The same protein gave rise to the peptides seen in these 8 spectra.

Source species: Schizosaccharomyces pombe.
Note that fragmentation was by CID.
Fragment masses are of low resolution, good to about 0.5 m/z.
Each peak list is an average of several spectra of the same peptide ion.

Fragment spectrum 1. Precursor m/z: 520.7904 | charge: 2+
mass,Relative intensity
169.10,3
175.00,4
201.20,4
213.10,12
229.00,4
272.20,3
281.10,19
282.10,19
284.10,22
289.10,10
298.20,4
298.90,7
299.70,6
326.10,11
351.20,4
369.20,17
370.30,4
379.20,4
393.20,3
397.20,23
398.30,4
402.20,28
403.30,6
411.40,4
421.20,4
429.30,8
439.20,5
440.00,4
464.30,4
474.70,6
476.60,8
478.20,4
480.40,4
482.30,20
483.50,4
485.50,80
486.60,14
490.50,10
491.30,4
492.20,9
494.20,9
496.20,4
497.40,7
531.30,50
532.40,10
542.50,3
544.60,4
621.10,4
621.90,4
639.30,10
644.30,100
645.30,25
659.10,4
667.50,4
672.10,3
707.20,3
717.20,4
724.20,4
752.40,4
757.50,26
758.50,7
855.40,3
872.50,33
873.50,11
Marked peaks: 175.00 -> y1, 289.10 -> y2, 402.20 -> y3, 531.30 -> y4, 644.30 -> y5, 757.50 -> y6, 872.50 -> y7, 485.50 -> y8(2+), 169.10 -> b2, 284.10 -> b3, 397.20 -> b4, 639.30 -> b6, 752.40 -> b7, 272.20 -> y2-17, 855.40 -> y7-17, 492.20 -> b5-18, 369.20 -> a4, 482.30 -> a5, 398.30 -> b4 isotope, 403.30 -> y3 isotope, 532.40 -> y4 isotope, 645.30 -> y5 isotope, 758.50 -> y6 isotope, 873.50 -> y7 isotope
Possible sequences:
- APDLIELNR (99%)

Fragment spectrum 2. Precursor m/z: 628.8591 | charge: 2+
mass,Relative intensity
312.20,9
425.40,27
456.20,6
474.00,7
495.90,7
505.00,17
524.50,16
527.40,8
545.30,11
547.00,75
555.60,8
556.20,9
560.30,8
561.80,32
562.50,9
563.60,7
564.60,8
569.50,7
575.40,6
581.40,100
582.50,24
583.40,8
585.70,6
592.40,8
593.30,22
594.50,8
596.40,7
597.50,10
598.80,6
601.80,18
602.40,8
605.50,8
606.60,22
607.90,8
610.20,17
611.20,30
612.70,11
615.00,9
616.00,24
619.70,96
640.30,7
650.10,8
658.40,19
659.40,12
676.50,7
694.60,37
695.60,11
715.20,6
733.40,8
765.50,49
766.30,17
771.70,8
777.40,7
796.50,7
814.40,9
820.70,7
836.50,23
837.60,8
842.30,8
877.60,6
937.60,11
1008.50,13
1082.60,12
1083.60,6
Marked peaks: 312.20 -> y2, 425.40 -> y3, 524.50 -> y4, 581.40 -> y5, 694.60 -> y6, 765.50 -> y7, 836.50 -> y8, 937.60 -> y9, 1008.50 -> y10, 505.00 -> y10(2+), 555.60 -> y11(2+), 733.40 -> b8, 1082.60 -> b11, 545.30 -> b6-18, 658.40 -> b7-18, 814.40 -> b9-18, 619.70 -> prec-18(2+), 582.50 -> y5 isotope, 695.60 -> y6 isotope, 837.60 -> y8 isotope, 1083.60 -> b11 isotope
Possible sequences:
- FTATAALGVIHR (99%)

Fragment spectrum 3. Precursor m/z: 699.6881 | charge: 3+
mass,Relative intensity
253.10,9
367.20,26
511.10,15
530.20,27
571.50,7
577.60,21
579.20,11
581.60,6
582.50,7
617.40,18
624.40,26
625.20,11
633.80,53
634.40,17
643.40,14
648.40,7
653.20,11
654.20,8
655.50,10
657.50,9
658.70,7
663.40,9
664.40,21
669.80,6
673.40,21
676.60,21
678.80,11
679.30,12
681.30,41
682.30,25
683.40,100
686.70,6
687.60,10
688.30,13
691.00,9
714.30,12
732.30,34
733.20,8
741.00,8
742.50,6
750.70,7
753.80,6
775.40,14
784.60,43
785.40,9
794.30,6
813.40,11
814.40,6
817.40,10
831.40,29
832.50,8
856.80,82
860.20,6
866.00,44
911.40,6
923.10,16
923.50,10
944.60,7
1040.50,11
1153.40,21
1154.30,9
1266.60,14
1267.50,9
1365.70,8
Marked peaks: 253.10 -> y2, 367.20 -> y3, 530.20 -> y4, 617.40 -> y5, 732.30 -> y6, 831.40 -> y7, 944.60 -> y8, 643.40 -> y11(2+), 511.10 -> b5, 624.40 -> b6, 911.40 -> b9, 1040.50 -> b10, 577.60 -> b11(2+), 1266.60 -> b12, 633.80 -> b12(2+), 1365.70 -> b13, 683.40 -> b13(2+), 741.00 -> b14(2+), 784.60 -> b15(2+), 866.00 -> b16(2+), 923.10 -> b17(2+), 714.30 -> y6-18, 813.40 -> y7-18, 775.40 -> b15-18(2+), 856.80 -> b16-18(2+), 733.20 -> y6 isotope, 832.50 -> y7 isotope, 1267.50 -> b12 isotope
Possible sequences:
- DPNALISTVELLVDSYNPH (99%)

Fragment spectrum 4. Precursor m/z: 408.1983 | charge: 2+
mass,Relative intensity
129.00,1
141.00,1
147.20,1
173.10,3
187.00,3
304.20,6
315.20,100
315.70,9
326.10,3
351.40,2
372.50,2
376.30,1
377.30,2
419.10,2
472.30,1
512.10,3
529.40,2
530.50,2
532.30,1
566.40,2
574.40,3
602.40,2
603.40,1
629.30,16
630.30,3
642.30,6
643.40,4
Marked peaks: 304.20 -> y2, 419.10 -> y3, 629.30 -> y5, 315.20 -> y5(2+), 187.00 -> b2, 512.10 -> b5, 630.30 -> y5 isotope
Possible sequences:
- ADPLDER (99%)

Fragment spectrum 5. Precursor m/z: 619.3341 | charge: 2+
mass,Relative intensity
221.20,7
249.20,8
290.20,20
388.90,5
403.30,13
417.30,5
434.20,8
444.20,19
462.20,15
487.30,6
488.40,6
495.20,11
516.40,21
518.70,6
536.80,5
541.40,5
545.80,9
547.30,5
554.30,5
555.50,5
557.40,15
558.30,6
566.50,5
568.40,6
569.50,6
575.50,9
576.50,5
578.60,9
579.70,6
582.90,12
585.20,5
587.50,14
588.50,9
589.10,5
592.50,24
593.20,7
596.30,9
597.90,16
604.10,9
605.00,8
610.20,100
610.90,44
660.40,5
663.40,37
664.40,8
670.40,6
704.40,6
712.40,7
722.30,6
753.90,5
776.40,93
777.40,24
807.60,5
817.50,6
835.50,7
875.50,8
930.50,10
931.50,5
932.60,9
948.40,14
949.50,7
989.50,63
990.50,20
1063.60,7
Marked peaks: 290.20 -> y2, 403.30 -> y3, 516.40 -> y4, 663.40 -> y5, 776.40 -> y6, 388.90 -> y6(2+), 875.50 -> y7, 932.60 -> y8, 989.50 -> y9, 495.20 -> y9(2+), 545.80 -> y10(2+), 249.20 -> b2, 462.20 -> b5, 575.50 -> b6, 722.30 -> b7, 835.50 -> b8, 948.40 -> b9, 1063.60 -> b10, 444.20 -> b5-18, 557.40 -> b6-18, 704.40 -> b7-18, 817.50 -> b8-18, 930.50 -> b9-18, 221.20 -> a2, 610.20 -> prec-18(2+), 558.30 -> b6-18 isotope, 664.40 -> y5 isotope, 777.40 -> y6 isotope, 931.50 -> b9-18 isotope, 949.50 -> b9 isotope, 990.50 -> y9 isotope
Possible sequences:
- FTGGVLM[Oxidation]LIDR (99%)

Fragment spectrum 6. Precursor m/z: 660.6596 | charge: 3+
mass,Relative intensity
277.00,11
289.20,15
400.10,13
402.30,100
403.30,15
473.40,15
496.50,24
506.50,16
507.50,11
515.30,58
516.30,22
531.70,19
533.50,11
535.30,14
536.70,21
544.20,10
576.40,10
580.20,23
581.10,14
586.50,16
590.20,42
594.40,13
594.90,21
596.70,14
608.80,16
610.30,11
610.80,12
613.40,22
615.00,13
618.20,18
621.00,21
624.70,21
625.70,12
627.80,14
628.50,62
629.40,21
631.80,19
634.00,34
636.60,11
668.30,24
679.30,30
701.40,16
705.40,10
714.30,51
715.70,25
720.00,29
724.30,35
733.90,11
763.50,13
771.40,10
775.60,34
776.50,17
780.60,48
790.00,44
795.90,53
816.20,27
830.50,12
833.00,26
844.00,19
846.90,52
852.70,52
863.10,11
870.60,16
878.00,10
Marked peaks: 289.20 -> y2, 402.30 -> y3, 515.30 -> y4, 628.50 -> y5, 775.60 -> y6, 496.50 -> y8(2+), 714.30 -> y12(2+), 795.90 -> y13(2+), 852.70 -> y14(2+), 790.00 -> b13(2+), 846.90 -> b14(2+), 535.30 -> b4-18, 403.30 -> y3 isotope, 516.30 -> y4 isotope, 629.40 -> y5 isotope, 776.50 -> y6 isotope
Possible sequences:
- EFLYAHNNTDM[Oxidation]LILNR (99%)

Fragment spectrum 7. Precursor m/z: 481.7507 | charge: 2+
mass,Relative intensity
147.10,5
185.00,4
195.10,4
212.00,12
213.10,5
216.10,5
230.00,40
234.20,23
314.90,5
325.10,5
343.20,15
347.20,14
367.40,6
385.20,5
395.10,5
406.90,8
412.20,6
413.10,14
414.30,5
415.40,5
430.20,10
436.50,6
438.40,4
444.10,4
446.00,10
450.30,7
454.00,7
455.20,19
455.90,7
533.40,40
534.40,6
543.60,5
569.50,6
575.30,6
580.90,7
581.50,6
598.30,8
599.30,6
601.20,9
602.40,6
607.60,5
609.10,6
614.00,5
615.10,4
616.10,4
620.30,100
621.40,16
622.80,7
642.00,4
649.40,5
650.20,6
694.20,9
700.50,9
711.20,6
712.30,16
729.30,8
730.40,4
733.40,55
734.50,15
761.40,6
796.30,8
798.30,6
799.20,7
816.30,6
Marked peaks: 147.10 -> y1, 234.20 -> y2, 347.20 -> y3, 533.40 -> y4, 620.30 -> y5, 733.40 -> y6, 230.00 -> b2, 343.20 -> b3, 430.20 -> b4, 729.30 -> b6, 816.30 -> b7, 216.10 -> y2-18, 212.00 -> b2-18, 325.10 -> b3-18, 412.20 -> b4-18, 413.10 -> b4-17, 598.30 -> b5-18, 712.30 -> b6-17, 798.30 -> b7-18, 414.30 -> b4-17 isotope, 534.40 -> y4 isotope, 621.40 -> y5 isotope, 730.40 -> b6 isotope, 734.50 -> y6 isotope
Possible sequences:
- DNLSWLSK (99%)

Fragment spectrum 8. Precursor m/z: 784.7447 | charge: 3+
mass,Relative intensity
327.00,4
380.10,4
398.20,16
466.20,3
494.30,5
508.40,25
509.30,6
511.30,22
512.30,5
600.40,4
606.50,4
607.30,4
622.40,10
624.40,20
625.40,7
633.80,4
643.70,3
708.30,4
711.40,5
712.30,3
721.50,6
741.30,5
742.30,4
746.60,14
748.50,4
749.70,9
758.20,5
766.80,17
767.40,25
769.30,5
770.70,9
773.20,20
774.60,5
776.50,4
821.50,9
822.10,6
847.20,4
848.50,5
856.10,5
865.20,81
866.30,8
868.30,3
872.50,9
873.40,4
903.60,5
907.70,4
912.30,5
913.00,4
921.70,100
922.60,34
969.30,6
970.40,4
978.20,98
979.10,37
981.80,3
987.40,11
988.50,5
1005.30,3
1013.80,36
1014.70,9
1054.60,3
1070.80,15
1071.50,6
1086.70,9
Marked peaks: 508.40 -> y4, 622.40 -> y5, 872.50 -> y7, 987.40 -> y8, 1086.70 -> y9, 600.40 -> y10(2+), 721.50 -> y12(2+), 821.50 -> y14(2+), 865.20 -> y15(2+), 921.70 -> y16(2+), 978.20 -> y17(2+), 1013.80 -> y18(2+), 1070.80 -> y19(2+), 746.60 -> y20(3+), 398.20 -> b4, 511.30 -> b5, 624.40 -> b6, 711.40 -> b7, 767.40 -> y6-18, 509.30 -> y4 isotope, 512.30 -> b5 isotope, 625.40 -> b6 isotope, 873.40 -> y7 isotope, 988.50 -> y8 isotope
Possible sequences:
- DPNALISTVELLVDSYNPHVR (99%)

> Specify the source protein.
26S proteasome regulatory subunit rpn2 (rpn2, O74762).

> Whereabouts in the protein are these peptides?
ADPLDER (131-137), EFLYAHNNTDMLILNR (320-335), DNLSWLSK (370-377), FTATAALGVIHR (384-395), DPNALISTVELLVDSYNPH (612-630), DPNALISTVELLVDSYNPHVR (612-632), FTGGVLMLIDR (912-922), APDLIELNR (927-935).

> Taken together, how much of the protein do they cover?
The covered part amounts to 84 of 965 residues (9%).